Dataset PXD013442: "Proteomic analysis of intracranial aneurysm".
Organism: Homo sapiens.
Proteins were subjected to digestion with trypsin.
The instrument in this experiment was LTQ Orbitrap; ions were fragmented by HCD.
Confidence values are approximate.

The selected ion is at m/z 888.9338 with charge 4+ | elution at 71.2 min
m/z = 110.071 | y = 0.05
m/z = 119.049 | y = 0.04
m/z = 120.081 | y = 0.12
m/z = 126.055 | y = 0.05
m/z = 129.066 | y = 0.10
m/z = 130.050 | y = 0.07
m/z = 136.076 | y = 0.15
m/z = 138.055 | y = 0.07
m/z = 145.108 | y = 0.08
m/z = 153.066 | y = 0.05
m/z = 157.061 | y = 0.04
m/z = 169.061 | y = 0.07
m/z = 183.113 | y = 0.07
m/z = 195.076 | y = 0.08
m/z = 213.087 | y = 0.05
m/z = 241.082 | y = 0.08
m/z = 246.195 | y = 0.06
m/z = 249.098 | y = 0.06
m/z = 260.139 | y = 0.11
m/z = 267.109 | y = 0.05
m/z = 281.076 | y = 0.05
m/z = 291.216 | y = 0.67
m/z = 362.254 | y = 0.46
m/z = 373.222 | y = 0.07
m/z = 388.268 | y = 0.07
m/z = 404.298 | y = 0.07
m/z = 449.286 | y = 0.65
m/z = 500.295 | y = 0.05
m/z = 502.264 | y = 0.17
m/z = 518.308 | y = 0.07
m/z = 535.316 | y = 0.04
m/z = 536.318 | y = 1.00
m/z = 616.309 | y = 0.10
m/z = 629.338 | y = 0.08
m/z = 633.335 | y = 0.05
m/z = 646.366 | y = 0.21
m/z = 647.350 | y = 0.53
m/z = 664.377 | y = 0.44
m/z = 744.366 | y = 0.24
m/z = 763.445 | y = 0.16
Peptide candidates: {"(+144.10)-DIENQYETQITQIEHEVSSSGQEVQSSAK(+144.10)": "high, 90%"}
Modified residues: an iTRAQ 4-plex tag on the N-terminus and an iTRAQ 4-plex tag on K29; Chemical formula: C143[13C]6H238N40[15N]2O58; Monoisotopic mass: 3551.7107 Da; Precursor mass error: -1.3 ppm; Bonds covered: 11 of 28; Source protein: Keratin, type I cytoskeletal 9 (KRT9, P35527); Residues: 340-368; Observed mass: 3551.706 Da; Order not shown by the fragments: Y6-E23
Assigned peaks:
- 291.216: y1
- 362.254: y2
- 449.286: y3
- 536.318: y4
- 664.377: y5
- 763.445: y6
- 260.139: b1
- 373.222: b2
- 502.264: b3
- 616.309: b4
- 744.366: b5
- 518.308: y4-H2O
- 646.366: y5-H2O
- 647.350: y5-NH3
- 249.098: internal EH-H2O
- 267.109: internal EH
- 110.071: imm H
- 136.076: imm Y
- 145.108: cleaved tag